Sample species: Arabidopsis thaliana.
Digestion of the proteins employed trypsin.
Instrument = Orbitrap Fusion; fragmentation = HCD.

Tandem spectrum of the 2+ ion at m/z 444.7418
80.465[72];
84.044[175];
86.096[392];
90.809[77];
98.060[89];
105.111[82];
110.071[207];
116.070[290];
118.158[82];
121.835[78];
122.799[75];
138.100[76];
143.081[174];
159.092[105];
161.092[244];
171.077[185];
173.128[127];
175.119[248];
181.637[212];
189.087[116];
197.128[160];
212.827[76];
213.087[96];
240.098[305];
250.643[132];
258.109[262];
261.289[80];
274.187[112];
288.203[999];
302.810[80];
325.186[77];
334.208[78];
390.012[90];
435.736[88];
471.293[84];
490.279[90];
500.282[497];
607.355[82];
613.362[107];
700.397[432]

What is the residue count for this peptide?
Residue count: 8.

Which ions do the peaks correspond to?
immonium L/I	86.096
a2	161.092
b2-H2O	171.077
y1	175.119
b2	189.087
int PD	213.087
y4++	250.643
b3-H2O	258.109
y2	288.203
parent-H2O++	435.736
y4	500.282
y5	613.362
y6	700.397

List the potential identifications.
STSLPDLR
Estimated probability: 0.98
Also possible: n/a

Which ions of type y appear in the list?
y1, y2, y4, y5 and y6.

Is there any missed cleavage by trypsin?
Missed sites: 0.

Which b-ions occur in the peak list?
b2.

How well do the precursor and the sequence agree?
Against the calculated m/z of 444.7429, the error is -2.5 ppm.